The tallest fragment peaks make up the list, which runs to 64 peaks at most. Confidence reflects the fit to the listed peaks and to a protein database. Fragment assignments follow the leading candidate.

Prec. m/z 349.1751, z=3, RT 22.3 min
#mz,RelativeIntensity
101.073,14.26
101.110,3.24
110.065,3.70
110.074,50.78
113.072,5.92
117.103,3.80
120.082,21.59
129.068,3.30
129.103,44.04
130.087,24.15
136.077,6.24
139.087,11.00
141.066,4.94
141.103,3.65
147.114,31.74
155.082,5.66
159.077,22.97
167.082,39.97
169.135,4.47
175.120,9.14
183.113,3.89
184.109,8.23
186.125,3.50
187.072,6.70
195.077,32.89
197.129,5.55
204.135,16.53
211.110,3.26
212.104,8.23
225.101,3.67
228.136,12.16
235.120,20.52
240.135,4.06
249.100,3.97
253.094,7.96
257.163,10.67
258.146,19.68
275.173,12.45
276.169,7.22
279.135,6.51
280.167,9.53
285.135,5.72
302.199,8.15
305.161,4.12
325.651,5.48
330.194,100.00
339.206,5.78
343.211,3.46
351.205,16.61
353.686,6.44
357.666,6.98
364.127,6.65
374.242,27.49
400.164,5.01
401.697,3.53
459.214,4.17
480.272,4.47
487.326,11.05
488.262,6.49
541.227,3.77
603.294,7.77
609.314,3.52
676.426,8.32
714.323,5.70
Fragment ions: y1 +K (147.114); y2 +G (204.135); y3 +F (351.205); y4 +H (488.262); y5 +D (603.294); y7²⁺ +AQ (401.697); y8²⁺ +D (459.214); y1-H2O (129.103); y1-NH3 (130.087); y2-H2O (186.125); y6-NH3 (714.323); y6-NH3²⁺ (357.666); b5-NH3 (541.227); a1 (101.110); int DHF (400.164); H immonium (110.074); F immonium (120.082)
Best hit: KDAQDHFGK
Match probability: 99%
Molecular formula: C45H68N14O15; Monoisotopic mass: 1044.4989 Da; Share of listed intensity explained: 33%; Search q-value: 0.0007; Specificity: one end was not made by the enzyme; Order taken from the database: A3-Q4

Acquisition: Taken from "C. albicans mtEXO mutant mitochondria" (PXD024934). Sampled organism(s): Candida albicans. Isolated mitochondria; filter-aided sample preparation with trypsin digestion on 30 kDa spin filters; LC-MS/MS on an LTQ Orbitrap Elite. Conditions of this sample: material: isolated mitochondria; extract: FASP trypsin digest. Protease for the digest: trypsin. Instrument and fragmentation method: LTQ Orbitrap Elite, HCD.